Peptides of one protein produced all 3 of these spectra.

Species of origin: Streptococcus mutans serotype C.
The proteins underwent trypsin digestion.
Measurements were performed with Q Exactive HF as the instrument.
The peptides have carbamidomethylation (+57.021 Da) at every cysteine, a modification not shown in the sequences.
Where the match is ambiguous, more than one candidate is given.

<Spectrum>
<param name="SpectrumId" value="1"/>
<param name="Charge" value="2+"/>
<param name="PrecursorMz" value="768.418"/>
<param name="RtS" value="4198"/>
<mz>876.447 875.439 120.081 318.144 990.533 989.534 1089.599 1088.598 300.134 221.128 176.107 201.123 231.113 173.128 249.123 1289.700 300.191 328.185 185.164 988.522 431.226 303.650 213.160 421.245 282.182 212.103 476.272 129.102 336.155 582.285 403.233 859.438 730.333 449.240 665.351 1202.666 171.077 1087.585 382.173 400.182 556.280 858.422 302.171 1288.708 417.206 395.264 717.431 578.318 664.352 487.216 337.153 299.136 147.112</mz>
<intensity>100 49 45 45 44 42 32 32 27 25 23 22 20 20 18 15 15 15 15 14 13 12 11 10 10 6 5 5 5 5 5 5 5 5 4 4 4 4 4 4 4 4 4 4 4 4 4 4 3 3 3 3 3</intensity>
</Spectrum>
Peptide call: FTSIVLPNSTSIEK, very high, 99%
Peak labels: 120.081 = Imm-F, 129.102 = y1-H2O, 147.112 = y1, 221.128 = a2, 231.113 = b2-H2O, 249.123 = b2, 282.182 = int(SIV-H2O), 299.136 = int(PNS), 300.191 = int(SIV), 302.171 = int(TSI), 318.144 = b3-H2O, 336.155 = b3, 400.182 = int(PNST), 421.245 = a4, 431.226 = b4-H2O, 449.240 = b4, 476.272 = y4, 487.216 = int(PNSTS), 664.352 = y6, 858.422 = y8-NH3, 875.439 = y8, 988.522 = y9, 1087.585 = y10

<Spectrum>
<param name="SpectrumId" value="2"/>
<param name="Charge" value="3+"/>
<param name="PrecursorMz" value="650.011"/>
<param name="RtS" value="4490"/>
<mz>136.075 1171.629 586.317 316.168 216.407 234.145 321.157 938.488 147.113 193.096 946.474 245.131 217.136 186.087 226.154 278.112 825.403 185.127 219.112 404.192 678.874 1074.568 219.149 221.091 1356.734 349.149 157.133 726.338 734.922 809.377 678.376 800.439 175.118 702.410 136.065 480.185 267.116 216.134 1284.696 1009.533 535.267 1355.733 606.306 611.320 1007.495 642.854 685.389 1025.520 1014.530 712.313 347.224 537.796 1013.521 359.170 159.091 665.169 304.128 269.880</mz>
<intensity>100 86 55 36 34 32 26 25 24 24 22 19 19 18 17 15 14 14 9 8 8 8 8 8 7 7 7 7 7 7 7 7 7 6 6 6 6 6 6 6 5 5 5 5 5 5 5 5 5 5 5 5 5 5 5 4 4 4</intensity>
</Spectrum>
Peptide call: AGGYMIALPKEDQNLLSK, very high, 99%
Peak labels: 136.075 = Imm-Y, 147.113 = y1, 157.133 = int(IA-CO), 185.127 = int(IA), 186.087 = b3, 193.096 = int(GY-CO), 216.134 = y2-H2O, 217.136 = int(MI-CO), 221.091 = int(GY), 226.154 = int(PK), 234.145 = y2, 245.131 = int(MI), 278.112 = int(GGY), 316.168 = int(MIA), 347.224 = y3, 349.149 = b4, 480.185 = b5, 537.796 = y9 2+, 586.317 = y10 2+, 642.854 = y11 2+, 678.376 = y12 2+, 678.874 = y12 2+ iso1, 685.389 = y6-NH3, 702.410 = y6, 734.922 = y13 2+, 800.439 = y14 2+, 946.474 = y8, 1074.568 = y9, 1171.629 = y10, 1284.696 = y11, 1355.733 = y12, 1356.734 = y12 iso1

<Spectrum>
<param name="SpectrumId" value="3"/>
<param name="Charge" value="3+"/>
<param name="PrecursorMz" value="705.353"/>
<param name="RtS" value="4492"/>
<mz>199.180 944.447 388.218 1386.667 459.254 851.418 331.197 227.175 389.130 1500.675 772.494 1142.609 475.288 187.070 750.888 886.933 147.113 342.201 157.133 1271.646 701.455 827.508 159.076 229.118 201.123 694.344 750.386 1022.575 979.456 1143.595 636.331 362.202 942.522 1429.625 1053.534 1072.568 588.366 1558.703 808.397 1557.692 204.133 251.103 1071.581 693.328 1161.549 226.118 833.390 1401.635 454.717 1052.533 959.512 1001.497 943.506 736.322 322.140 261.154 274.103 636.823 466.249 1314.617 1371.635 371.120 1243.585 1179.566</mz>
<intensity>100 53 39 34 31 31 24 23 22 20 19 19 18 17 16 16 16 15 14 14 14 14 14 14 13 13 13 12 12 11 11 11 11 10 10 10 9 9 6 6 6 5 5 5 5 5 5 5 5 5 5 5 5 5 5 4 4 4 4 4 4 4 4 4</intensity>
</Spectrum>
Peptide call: IIDASDIDEAEDRVIAGPSK, high, 90%
Peak labels: 147.113 = y1, 159.076 = int(AS), 187.070 = int(DA), 199.180 = a2, 201.123 = int(ID-CO), 226.118 = int(AGP), 227.175 = b2, 229.118 = int(ID), 274.103 = int(DAS), 331.197 = y3, 342.201 = b3, 388.218 = y4, 389.130 = int(DASD), 459.254 = y5, 636.331 = y12 2+, 750.386 = y14 2+, 750.888 = y14 2+ iso1, 827.508 = y8, 851.418 = y16 2+, 886.933 = y17 2+, 944.447 = y18 2+, 1071.581 = y10, 1142.609 = y11, 1271.646 = y12

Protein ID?
ATP-dependent zinc metalloprotease FtsH (ftsH, A0AAX1K1F0).

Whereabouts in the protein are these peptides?
FTSIVLPNSTSIEK (98-111), IIDASDIDEAEDRVIAGPSK (413-432), AGGYMIALPKEDQNLLSK (476-493).

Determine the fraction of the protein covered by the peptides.
8%, that is 52 of 656 residues.